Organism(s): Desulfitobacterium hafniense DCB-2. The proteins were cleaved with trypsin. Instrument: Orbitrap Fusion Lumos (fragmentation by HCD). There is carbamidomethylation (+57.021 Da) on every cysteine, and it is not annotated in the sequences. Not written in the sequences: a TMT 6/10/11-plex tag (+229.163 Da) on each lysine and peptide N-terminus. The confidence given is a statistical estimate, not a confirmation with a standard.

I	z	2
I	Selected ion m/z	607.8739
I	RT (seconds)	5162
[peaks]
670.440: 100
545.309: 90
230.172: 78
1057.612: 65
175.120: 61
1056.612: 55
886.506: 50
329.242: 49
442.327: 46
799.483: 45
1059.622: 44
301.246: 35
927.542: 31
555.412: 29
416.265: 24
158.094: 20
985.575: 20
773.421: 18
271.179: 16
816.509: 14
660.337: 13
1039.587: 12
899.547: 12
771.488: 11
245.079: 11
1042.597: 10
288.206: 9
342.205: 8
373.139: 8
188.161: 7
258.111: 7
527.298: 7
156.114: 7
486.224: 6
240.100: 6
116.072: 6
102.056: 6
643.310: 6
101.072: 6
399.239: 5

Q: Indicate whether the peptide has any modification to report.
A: No modifications to list.

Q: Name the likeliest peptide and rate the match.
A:
- VLLDEQLR (99%)

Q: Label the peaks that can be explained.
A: [(101.07, "immonium Q"), (102.06, "immonium E"), (158.09, "y1-NH3"), (175.12, "y1"), (230.17, "cleaved tag"), (240.10, "internal EQ-H2O"), (245.08, "internal DE"), (258.11, "internal EQ"), (271.18, "y2-NH3"), (288.21, "y2"), (301.25, "a1"), (329.24, "b1"), (342.21, "internal LLD"), (373.14, "internal DEQ"), (399.24, "y3-NH3"), (416.27, "y3"), (442.33, "b2"), (486.22, "internal LDEQ"), (527.30, "y4-H2O"), (545.31, "y4"), (555.41, "b3"), (643.31, "y5-NH3"), (660.34, "y5"), (670.44, "b4"), (771.49, "a5"), (773.42, "y6"), (799.48, "b5"), (886.51, "y7"), (899.55, "a6"), (927.54, "b6")]